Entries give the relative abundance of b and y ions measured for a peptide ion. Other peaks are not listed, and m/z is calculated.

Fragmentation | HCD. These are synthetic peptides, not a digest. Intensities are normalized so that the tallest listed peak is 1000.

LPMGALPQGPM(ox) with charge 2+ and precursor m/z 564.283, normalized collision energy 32
[
(263.106,1000) "y2"
(320.127,736) "y3"
(166.053,721) "y1"
(470.243,610) "b5"
(545.239,441) "y5"
(583.327,431) "b6"
(865.460,120) "b9"
(808.439,101) "b8"
(962.513,77) "b10"
(211.144,68) "b2"
(399.206,56) "b4"
(342.185,52) "b3"
]

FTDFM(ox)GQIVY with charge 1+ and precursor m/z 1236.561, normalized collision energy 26
[
(956.418,1000) "b8"
(1055.487,878) "b9"
(843.334,728) "b7"
(658.254,281) "b5"
(715.276,67) "b6"
(364.150,54) "b3"
(873.417,42) "y7"
]

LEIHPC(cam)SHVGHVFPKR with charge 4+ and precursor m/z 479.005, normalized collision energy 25
[
(710.867,1000) "y12++"
(474.247,859) "y12+++"
(600.642,759) "y15+++"
(557.628,681) "y14+++"
(519.933,555) "y13+++"
(243.134,434) "b2"
(400.267,359) "y3"
(634.304,303) "b11++"
(547.335,191) "y4"
(175.119,146) "y1"
(683.838,117) "b12++"
(493.277,105) "b4"
(423.205,93) "b11+++"
(470.280,84) "y8++"
(646.404,83) "y5"
(456.228,77) "b12+++"
(582.325,70) "y10++"
(323.705,65) "y5++"
(392.235,62) "y6++"
(420.746,41) "y7++"
(662.341,40) "y11++"
(274.171,32) "y4++"
(356.218,18) "b3"
(200.637,18) "y3++"
(216.139,18) "y5+++"
]

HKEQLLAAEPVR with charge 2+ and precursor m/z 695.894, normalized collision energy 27
[
(1125.626,1000) "y10"
(627.364,573) "y11++"
(266.161,453) "b2"
(868.525,256) "y8"
(371.240,237) "y3"
(642.357,226) "y6"
(996.584,225) "y9"
(755.441,222) "y7"
(175.119,182) "y1"
(571.320,149) "y5"
(636.346,145) "b5"
(749.430,140) "b6"
(1020.547,129) "b9"
(1253.721,121) "y11"
(395.204,117) "b3"
(523.262,83) "b4"
(500.283,80) "y4"
(820.468,79) "b7"
(891.505,57) "b8"
(1216.668,53) "b11"
]